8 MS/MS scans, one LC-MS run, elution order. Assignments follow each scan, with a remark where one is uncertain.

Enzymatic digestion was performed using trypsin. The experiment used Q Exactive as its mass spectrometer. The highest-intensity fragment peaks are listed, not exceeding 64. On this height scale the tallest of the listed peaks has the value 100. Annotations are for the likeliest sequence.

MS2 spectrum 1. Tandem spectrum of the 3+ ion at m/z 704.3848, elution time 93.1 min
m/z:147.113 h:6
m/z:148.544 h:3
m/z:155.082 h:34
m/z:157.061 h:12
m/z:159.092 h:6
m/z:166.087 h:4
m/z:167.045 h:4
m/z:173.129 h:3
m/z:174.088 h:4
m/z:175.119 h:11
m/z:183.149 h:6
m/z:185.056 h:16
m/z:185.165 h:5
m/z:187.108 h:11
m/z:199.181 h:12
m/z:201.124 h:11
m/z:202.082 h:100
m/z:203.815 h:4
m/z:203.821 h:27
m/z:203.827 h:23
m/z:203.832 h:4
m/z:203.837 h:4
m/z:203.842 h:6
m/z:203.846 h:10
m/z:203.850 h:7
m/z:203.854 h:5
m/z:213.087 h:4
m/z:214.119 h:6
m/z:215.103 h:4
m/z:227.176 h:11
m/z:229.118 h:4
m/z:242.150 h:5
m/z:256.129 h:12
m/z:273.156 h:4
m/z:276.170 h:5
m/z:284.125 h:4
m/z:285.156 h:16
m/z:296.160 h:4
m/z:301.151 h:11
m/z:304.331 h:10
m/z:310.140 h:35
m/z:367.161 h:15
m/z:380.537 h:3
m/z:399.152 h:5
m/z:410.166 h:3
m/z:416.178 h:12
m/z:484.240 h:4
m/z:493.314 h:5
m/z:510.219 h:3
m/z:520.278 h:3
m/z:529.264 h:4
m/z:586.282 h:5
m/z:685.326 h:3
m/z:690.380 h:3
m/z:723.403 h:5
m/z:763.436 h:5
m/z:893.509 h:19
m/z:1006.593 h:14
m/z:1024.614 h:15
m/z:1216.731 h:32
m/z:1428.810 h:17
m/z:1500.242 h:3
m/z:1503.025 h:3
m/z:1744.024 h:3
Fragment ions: 147.113 (y1 +K) | 493.314 (y4 +AFK) | 723.403 (y6 +TE) | 893.509 (y8 +GI) | 1006.593 (y9 +L) | 1216.731 (y11 +PI) | 1428.810 (y13 +PD) | 763.436 (y14^2 +P) | 202.082 (b2 +SN) | 301.151 (b3 +V) | 416.178 (b4 +D) | 529.264 (b5 +L) | 586.282 (b6 +G) | 185.056 (b2-NH3) | 284.125 (b3-NH3) | 399.152 (b4-NH3) | 174.088 (a2) | 273.156 (a3) | 155.082 (int. GP) | 187.108 (int. VD-CO) | 199.181 (int. IL-CO) | 201.124 (int. DL-CO) | 213.087 (int. PD) | 214.119 (int. NV) | 215.103 (int. VD) | 227.176 (int. IL) | 229.118 (int. DL) | 276.170 (int. FK) | 310.140 (int. PPD) | 367.161 (int. GPPD) | 520.278 (int. PPDPI)
Best hit: SNVDLGPPDPILGITEAFKK, probability 99%

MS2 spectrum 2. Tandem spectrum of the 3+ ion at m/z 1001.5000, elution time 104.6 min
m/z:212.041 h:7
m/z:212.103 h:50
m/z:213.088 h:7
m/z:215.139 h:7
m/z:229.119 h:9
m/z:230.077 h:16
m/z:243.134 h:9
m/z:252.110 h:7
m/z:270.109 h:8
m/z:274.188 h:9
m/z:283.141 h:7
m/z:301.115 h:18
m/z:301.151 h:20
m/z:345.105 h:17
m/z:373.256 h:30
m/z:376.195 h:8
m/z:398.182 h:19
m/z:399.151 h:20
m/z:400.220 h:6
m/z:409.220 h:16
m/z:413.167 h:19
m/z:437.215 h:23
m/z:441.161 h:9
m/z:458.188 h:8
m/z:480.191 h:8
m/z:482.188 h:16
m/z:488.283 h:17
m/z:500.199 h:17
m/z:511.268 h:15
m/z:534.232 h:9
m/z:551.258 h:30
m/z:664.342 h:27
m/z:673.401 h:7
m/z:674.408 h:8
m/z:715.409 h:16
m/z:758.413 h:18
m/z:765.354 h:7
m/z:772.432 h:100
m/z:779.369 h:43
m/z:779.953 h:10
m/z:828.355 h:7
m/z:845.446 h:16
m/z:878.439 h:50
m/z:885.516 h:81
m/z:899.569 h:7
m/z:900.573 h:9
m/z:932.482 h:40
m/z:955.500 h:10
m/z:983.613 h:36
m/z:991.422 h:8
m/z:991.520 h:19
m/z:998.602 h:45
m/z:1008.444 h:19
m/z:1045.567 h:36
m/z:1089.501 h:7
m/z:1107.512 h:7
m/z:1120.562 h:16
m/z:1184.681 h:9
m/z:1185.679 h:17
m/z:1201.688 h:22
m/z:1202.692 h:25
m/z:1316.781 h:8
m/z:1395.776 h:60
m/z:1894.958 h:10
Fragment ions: 274.188 (y2 +VR) | 373.256 (y3 +V) | 488.283 (y4 +D) | 715.409 (y6 +NL) | 772.432 (y7 +G) | 885.516 (y8 +I) | 998.602 (y9 +L) | 1184.681 (y10 +W) | 1395.776 (y12 +PN) | 1894.958 (y17) | 301.151 (b3 +NSV) | 400.220 (b4 +V) | 1008.444 (b9) | 1107.512 (b10 +V) | 283.141 (b3-H2O) | 991.422 (b9-NH3) | 1089.501 (b10-H2O) | 270.109 (int. PN(deam)G) | 398.182 (int. PNW) | 399.151 (int. PN(deam)GE) | 480.191 (int. YMNA) | 500.199 (int. PN(deam)GET) | 511.268 (int. PNWL) | 1185.679 (y10 M+1)
Best hit: NSVVEYMNAVPN(deam)GETPNWLIGNLDVVR at M+1, probability 85%

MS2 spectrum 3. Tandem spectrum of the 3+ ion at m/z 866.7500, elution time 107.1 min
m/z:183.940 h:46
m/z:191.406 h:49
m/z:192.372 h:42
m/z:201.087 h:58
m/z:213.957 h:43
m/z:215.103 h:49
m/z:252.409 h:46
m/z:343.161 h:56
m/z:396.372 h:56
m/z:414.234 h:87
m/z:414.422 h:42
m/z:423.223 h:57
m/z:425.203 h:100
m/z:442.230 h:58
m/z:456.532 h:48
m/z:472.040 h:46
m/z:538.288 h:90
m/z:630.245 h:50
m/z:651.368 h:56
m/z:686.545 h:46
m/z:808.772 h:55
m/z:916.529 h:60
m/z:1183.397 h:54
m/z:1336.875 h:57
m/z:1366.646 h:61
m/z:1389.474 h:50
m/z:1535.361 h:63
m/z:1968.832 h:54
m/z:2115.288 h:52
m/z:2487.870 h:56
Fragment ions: 425.203 (y3 +YDK) | 538.288 (y4 +L) | 651.368 (y5 +I) | 1366.646 (y11) | 343.161 (b3 +LDN) | 442.230 (b4 +V) | 414.234 (a4)
Best hit: LDNVQEYQQIVDAEWDILYDK at M+1, probability 45% / LDNVQEYQ(deam)QIVDAEWDILYDK, probability 15% / LDNVQ(deam)EYQQIVDAEWDILYDK, probability 15% / LDNVQEYQQ(deam)IVDAEWDILYDK, probability 10%

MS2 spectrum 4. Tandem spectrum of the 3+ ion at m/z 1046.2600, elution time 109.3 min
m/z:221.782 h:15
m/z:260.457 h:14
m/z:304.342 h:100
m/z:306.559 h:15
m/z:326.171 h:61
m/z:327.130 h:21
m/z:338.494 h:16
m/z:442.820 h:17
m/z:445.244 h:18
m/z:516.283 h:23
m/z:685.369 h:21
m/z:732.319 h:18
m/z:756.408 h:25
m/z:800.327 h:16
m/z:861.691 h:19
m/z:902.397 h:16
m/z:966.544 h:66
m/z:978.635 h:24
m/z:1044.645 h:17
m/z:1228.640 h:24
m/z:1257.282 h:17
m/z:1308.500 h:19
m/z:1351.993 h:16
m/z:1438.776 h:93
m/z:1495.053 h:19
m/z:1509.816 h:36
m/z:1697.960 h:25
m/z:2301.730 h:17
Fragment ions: 685.369 (y7) | 756.408 (y8 +A) | 966.544 (y10 +PI) | 1228.640 (y12 +DF) | 1438.776 (y14 +PI) | 1509.816 (y15 +A) | 978.635 (b10) | 326.171 (int. PID)
Best hit: LGVKPLASIVGFADASVAPIDFPIAPAAAMPK at M+2, probability 60%

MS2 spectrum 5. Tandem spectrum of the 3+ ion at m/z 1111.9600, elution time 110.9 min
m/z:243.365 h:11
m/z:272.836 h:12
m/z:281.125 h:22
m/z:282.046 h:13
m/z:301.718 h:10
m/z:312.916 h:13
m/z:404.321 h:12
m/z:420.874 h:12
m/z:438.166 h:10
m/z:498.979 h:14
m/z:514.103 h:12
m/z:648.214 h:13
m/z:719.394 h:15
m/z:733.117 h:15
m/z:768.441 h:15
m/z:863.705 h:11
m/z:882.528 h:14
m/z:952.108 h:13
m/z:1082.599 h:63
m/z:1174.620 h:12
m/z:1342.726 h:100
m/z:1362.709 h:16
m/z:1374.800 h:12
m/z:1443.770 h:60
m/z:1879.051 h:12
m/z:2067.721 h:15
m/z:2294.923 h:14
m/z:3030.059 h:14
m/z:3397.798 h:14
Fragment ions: 719.394 (y7) | 1342.726 (y13) | 1443.770 (y14 +T) | 768.441 (b6) | 1082.599 (b9 +ISN) | 1362.709 (b12-H2O)
Best hit: HLILQYISNPNSIILAVTPANIDLATSEALK at M+1, probability 60%

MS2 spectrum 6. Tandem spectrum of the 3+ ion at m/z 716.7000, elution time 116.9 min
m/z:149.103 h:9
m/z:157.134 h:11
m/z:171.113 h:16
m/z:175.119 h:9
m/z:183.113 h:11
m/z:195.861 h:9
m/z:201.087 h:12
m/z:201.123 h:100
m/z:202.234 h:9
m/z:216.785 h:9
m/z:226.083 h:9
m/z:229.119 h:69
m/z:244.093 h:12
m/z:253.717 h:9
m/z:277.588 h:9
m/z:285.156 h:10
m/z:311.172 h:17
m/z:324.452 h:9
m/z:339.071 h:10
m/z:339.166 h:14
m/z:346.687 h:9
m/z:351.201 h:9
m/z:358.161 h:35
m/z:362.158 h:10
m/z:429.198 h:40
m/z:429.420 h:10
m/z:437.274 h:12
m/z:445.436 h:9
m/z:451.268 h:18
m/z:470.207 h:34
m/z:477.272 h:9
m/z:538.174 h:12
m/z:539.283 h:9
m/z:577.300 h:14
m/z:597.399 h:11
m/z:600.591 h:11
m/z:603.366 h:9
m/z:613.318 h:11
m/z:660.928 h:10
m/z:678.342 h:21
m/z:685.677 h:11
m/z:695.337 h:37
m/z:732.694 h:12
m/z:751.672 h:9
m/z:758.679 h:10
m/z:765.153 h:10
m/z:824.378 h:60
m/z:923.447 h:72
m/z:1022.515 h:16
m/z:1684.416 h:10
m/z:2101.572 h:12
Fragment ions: 175.119 (y1 +R) | 451.268 (y3 +YL) | 695.337 (y5 +ED) | 824.378 (y6 +E) | 923.447 (y7 +V) | 1022.515 (y8 +V) | 229.119 (b2 +DL) | 358.161 (b3 +E) | 429.198 (b4 +A) | 613.318 (b6 +IA) | 339.166 (y5-H2O^2) | 201.123 (a2) | 171.113 (int. AV) | 201.087 (int. EA) | 226.083 (int. NE-H2O) | 244.093 (int. NE) | 285.156 (int. GLN)
Best hit: DLEAIAVGLNEVVEEDYLR at M+1, probability 95%

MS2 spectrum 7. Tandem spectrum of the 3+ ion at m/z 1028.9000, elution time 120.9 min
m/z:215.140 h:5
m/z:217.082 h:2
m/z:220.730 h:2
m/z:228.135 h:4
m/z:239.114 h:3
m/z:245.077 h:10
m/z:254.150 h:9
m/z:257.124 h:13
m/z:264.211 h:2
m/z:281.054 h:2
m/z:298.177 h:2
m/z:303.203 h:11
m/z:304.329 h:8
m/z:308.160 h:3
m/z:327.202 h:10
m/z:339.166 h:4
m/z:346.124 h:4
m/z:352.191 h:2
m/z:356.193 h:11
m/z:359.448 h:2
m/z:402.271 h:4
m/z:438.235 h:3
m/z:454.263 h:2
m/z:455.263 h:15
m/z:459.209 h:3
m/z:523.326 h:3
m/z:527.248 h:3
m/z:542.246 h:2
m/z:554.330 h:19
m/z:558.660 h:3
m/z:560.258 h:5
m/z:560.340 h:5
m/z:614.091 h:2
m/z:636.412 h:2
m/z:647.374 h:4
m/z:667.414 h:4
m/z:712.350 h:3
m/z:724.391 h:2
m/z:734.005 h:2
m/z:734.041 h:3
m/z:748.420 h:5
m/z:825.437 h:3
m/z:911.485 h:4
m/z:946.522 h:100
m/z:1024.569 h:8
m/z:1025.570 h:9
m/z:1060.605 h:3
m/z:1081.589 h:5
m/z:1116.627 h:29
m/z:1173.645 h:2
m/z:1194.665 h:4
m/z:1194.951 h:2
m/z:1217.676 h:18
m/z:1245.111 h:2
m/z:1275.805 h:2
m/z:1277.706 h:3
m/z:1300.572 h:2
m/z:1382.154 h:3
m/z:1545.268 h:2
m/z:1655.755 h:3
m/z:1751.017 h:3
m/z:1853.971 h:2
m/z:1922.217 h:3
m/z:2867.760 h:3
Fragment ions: 303.203 (y3 +GVK) | 402.271 (y4 +V) | 560.340 (y6 +GT) | 647.374 (y7 +S) | 748.420 (y8 +T) | 946.522 (y10 +PT) | 1116.627 (y12 +GL) | 1217.676 (y13 +T) | 327.202 (b3 +VVQ) | 455.263 (b4 +Q) | 554.330 (b5 +V) | 667.414 (b6 +L) | 911.485 (b8 +DE) | 1024.569 (b9 +L) | 1081.589 (b10 +G) | 1194.665 (b11 +L) | 438.235 (b4-NH3) | 1277.706 (b12-H2O) | 215.140 (int. LT) | 217.082 (int. TD) | 228.135 (int. VQ) | 245.077 (int. DE) | 257.124 (int. QQ) | 346.124 (int. TDE) | 356.193 (int. VQQ) | 459.209 (int. LTDE) | 1025.570 (b9 M+1)
Best hit: VVQQVLDELGLTLTDELTGLPTTSGTVGVK at M+1, probability 99%

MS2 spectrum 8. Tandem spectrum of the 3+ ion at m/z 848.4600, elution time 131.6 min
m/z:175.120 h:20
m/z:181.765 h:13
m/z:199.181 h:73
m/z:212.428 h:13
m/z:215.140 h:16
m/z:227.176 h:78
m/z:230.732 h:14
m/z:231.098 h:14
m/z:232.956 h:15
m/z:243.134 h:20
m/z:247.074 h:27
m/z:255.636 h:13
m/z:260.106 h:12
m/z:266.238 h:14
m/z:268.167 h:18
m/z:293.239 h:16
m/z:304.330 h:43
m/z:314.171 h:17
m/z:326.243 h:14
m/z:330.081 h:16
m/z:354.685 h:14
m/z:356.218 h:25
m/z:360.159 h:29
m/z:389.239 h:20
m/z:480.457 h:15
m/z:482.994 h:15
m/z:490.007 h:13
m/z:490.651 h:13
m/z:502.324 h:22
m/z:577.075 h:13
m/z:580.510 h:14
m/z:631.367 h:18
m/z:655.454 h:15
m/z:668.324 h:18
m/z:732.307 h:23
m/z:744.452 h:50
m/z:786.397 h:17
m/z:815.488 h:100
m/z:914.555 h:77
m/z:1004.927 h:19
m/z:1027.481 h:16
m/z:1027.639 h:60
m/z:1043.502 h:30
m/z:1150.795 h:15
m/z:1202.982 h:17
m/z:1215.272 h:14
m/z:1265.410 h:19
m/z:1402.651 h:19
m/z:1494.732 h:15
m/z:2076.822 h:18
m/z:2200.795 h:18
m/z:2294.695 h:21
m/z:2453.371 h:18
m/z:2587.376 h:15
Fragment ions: 389.239 (y3 +LEK) | 502.324 (y4 +L) | 631.367 (y5 +E) | 744.452 (y6 +L) | 815.488 (y7 +A) | 914.555 (y8 +V) | 1027.639 (y9 +L) | 227.176 (b2 +II) | 786.397 (b8) | 1043.502 (b10 +EQ) | 1402.651 (b13 +LMD) | 668.324 (b7-NH3) | 199.181 (a2) | 215.140 (int. LE-CO) | 231.098 (int. TE) | 243.134 (int. LE) | 247.074 (int. MD) | 314.171 (int. ALE) | 326.243 (int. LLV) | 356.218 (int. LEL) | 360.159 (int. LMD)
Best hit: IIANSDATEQLMDLLVALELLEK at M+1, probability 99%